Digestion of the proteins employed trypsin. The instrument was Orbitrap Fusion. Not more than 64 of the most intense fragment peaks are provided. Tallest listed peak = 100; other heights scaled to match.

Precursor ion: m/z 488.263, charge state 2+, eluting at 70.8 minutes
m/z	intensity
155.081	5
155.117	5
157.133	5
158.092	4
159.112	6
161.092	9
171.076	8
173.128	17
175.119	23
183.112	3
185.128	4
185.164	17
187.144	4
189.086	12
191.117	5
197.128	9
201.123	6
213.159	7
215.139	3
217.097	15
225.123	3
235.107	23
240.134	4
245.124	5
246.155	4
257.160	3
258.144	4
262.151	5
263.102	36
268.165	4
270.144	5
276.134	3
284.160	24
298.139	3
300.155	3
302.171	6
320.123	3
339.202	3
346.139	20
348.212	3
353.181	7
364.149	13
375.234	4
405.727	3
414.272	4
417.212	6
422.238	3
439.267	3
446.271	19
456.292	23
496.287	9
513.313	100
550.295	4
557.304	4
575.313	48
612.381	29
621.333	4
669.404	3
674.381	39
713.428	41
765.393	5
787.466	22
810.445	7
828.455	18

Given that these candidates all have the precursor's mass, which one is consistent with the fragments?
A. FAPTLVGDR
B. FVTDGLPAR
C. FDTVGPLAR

Best fit: C
The counts of b and y ions that match are 3 for A, 6 for B and 10 for C.

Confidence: 0.90
Ion assignments: 175.119 [y1] | 246.155 [y2] | 456.292 [y4] | 513.313 [y5] | 257.160 [y5^2+] | 612.381 [y6] | 713.428 [y7] | 828.455 [y8] | 263.102 [b2] | 364.149 [b3] | 158.092 [y1-NH3] | 439.267 [y4-NH3] | 496.287 [y5-NH3] | 348.212 [y7-H2O^2+] | 810.445 [y8-H2O] | 405.727 [y8-H2O^2+] | 346.139 [b3-H2O] | 235.107 [a2] | 155.081 [int GP] | 157.133 [int LA-CO] | 173.128 [int TV-CO] | 183.112 [int TV-H2O] | 185.128 [int LA] | 201.123 [int TV] | 240.134 [int TVG-H2O] | 258.144 [int TVG] | 268.165 [int GPL] | 339.202 [int GPLA]
Likely co-fragmented peptide: STLVEAISR, 2+, precursor 488.28. Ions: 189.086 [b2] | 262.151 [y2] | 302.171 [b3] | 375.234 [y3] | 446.271 [y4] | 575.313 [y5] | 674.381 [y6] | 787.466 [y7]